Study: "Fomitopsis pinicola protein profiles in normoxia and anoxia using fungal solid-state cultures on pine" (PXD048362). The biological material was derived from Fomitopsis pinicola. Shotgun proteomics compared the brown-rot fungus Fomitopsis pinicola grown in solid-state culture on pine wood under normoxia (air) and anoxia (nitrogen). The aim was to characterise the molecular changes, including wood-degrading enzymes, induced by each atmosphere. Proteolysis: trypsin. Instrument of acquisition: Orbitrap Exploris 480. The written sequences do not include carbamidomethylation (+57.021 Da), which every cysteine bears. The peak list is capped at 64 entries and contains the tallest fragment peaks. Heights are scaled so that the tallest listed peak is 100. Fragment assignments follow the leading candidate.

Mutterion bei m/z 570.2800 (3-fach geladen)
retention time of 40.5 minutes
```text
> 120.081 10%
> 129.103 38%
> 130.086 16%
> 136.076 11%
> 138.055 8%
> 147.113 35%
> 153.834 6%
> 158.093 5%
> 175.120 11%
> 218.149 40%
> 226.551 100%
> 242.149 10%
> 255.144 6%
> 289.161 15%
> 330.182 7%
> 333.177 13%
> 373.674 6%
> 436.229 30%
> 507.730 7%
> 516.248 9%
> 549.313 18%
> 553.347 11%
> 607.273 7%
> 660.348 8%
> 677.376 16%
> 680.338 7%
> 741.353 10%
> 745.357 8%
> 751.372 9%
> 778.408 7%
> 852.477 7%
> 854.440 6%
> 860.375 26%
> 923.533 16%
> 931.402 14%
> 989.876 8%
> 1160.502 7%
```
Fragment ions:
436.229 y4
860.375 b8
549.313 y5
677.376 y6
289.161 y3
931.402 b9
175.120 y1
120.081 imm F
745.357 b7
660.348 y6-NH3
1160.502 b11
507.730 b10-H2O++
778.408 y7
158.093 b3++
Assignment: TGRETAEDATQIFGGR
Est. probability: 99%
PTMs: none; Chemical formula: C70H113N23O27; Mass error: +0.3 ppm; Share of listed intensity explained: 32%; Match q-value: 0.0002; Measured neutral mass: 1707.818 Da; Order not shown by the fragments: T1-R3, E4-E7